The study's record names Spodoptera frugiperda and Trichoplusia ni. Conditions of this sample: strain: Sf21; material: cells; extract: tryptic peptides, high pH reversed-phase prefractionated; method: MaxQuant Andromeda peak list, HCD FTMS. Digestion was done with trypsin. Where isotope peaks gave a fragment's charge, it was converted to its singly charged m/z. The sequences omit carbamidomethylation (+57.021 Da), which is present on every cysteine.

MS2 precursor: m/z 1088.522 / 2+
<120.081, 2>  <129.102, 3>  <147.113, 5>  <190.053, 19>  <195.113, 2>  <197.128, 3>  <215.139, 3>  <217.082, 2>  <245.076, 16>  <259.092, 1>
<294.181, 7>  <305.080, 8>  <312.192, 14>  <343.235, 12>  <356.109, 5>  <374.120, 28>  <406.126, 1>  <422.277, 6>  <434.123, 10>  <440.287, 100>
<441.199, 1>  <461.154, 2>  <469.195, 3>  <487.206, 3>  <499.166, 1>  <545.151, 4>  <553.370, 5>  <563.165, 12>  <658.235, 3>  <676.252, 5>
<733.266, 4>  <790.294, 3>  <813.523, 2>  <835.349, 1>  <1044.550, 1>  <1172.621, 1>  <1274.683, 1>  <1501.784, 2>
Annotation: [(147.113, "y1 +K"), (343.235, "y3 +PV"), (440.287, "y4 +P"), (553.370, "y5 +L"), (813.523, "y7 +FL"), (1172.621, "y10 +EDD"), (190.053, "b1 +[+42.0106]-M[+15.9949]"), (305.080, "b2 +D"), (434.123, "b3 +E"), (563.165, "b4 +E"), (676.252, "b5 +L"), (733.266, "b6 +G"), (790.294, "b7 +G"), (129.102, "y1-H2O"), (422.277, "y4-H2O"), (499.166, "b4-CH4SO"), (545.151, "b4-H2O"), (658.235, "b5-H2O"), (406.126, "a3"), (195.113, "int. PP"), (197.128, "int. PV"), (215.139, "int. LT"), (217.082, "int. DE-CO"), (245.076, "int. DE"), (259.092, "int. EE"), (294.181, "int. PPV"), (356.109, "int. DEE-H2O"), (374.120, "int. DEE"), (461.154, "int. TEDD"), (487.206, "int. DEEL"), (120.081, "imm(F)")]
Peptide call: [+42.0106]-M[+15.9949]DEELGGLTEDDFLLPPVK - 99%
Modified residues: acetylation on the N-terminus and oxidation on M1
Monoisotopic mass: 2175.0293 Da
Share of listed intensity explained: 92%
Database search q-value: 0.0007
Source protein: Protein archease-like (LOC118262741, A0A2H1WEF7)
Position in protein: 1-19
Measured neutral mass: 2175.029 Da
Order not shown by the fragments: L8-T9, E10-D12, F13-L14, P17-V18